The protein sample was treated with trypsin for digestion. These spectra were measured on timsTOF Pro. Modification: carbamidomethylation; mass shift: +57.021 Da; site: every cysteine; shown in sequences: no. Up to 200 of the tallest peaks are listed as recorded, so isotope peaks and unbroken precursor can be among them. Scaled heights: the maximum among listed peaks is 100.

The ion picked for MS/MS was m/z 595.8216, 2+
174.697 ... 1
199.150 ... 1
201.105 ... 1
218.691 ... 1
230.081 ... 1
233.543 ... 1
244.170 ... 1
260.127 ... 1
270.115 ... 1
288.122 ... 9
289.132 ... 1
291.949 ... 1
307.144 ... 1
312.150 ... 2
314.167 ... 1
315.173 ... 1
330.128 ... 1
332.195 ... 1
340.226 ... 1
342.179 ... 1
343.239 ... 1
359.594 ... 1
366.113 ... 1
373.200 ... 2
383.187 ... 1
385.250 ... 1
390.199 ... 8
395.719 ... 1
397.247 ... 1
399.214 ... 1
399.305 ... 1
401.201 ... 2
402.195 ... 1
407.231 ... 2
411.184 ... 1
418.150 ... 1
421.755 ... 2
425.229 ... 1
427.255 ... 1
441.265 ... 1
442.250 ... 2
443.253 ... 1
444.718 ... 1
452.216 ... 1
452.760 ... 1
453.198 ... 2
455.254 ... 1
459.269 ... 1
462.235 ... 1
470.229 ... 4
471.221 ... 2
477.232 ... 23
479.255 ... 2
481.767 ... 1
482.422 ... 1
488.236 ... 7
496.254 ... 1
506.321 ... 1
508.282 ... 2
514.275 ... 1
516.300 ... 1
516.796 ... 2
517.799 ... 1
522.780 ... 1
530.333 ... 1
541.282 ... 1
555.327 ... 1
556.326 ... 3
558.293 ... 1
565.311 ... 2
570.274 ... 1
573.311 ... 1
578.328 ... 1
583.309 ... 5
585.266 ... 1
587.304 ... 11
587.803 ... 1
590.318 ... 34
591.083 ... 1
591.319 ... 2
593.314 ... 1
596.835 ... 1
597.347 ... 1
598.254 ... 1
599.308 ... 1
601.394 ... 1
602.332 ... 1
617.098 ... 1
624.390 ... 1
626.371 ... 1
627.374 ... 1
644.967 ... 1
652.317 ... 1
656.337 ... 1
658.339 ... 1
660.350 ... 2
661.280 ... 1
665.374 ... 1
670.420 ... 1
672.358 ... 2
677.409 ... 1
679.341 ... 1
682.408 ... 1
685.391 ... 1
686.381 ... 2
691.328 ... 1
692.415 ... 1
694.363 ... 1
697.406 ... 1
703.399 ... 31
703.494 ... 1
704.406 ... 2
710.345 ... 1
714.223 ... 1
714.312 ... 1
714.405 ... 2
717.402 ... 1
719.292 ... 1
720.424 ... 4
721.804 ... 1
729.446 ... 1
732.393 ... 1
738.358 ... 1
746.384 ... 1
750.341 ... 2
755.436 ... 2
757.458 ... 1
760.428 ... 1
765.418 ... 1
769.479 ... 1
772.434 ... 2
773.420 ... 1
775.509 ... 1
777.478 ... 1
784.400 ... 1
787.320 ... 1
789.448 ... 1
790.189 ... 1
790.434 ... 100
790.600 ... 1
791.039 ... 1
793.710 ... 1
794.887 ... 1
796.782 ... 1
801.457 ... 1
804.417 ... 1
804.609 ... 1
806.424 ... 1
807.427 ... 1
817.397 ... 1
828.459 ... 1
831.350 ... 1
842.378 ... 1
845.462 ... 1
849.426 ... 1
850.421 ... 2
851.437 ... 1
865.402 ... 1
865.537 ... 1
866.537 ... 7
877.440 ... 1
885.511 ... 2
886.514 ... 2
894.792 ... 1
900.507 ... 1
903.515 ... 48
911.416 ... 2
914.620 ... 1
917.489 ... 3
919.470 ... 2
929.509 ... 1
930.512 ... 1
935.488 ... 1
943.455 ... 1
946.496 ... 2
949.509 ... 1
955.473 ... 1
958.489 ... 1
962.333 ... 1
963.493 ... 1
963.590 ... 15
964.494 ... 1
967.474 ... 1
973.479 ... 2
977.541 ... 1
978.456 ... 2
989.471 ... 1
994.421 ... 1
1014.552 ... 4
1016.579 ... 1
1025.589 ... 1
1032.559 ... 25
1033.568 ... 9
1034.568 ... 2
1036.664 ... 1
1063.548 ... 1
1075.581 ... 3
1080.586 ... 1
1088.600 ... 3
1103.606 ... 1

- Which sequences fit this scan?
  SAELSLLSGN[+0.9840]AK
ID confidence: 95%
Alternative assignments: none

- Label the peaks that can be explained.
  a3 260.127
b3 288.122
y4 390.199
y8^2 395.719
b4 401.201
int(ELSL) 443.253
b5-18 470.229
y5 477.232
b5 488.236
b6-18 583.309
precursor-17^2 587.304
precursor-17^2+i 587.803
y6 590.318
y6+i 591.319
y7-18 685.391
y7 703.399
y7+i 704.406
b7 714.405
y8 790.434
y9-18 885.511
y9-18+i 886.514
y9 903.515
b10-18 955.473
b10 973.479
y10-18 1014.552
y10 1032.559
y10+i 1033.568
y10+2i 1034.568
y11 1103.606

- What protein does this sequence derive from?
  Alpha-mannosidase (L917_08049, W2L8Z6), residues 511 to 522 (not unique: other genes encoding it, 4).

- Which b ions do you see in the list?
  b3, b4, b5, b7 and b10.

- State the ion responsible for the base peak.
  m/z 790.434 is y8: the last 8 residues (SLLSGNAK), charge 1+.